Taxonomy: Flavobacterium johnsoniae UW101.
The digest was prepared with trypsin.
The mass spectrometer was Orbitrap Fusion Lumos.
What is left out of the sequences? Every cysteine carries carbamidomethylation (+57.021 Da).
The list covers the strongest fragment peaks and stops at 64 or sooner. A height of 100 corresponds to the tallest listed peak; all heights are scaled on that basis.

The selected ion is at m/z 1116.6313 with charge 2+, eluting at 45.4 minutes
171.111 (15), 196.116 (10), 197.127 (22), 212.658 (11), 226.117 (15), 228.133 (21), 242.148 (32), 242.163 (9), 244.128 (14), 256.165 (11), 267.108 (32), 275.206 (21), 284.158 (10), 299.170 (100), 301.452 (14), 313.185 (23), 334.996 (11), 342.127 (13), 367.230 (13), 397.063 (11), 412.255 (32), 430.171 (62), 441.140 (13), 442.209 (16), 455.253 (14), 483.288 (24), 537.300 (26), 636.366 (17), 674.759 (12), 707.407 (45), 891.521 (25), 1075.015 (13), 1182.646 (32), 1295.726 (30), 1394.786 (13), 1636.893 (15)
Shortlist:
- AVQIALNQVLGAYAIAVFDKK (prob. 99%)
PTMs: none | Monoisotopic mass: 2231.2678 Da | Bond coverage: 13 of 20 | Protein match: Glutamine--fructose-6-phosphate aminotransferase [isomerizing] (glmS, A5FLQ7) | Species: Flavobacterium johnsoniae | Measured neutral mass: 2231.248 Da | Order taken from the database: A1-V2, N7-Q8, G11-Y13, A14-I15, F18-D19
Fragment assignments: 171.111: b2, 228.133: internal-VQ, 242.148: internal-QI, 244.128: internal-DK, 256.165: internal-AIA, 275.206: y2, 299.170: b3, 313.185: internal-QIA, 412.255: b4, 483.288: b5, 537.300: y4, 636.366: y5, 707.407: y6, 891.521: y8, 1182.646: y11, 1295.726: y12, 1394.786: y13, 1636.893: y15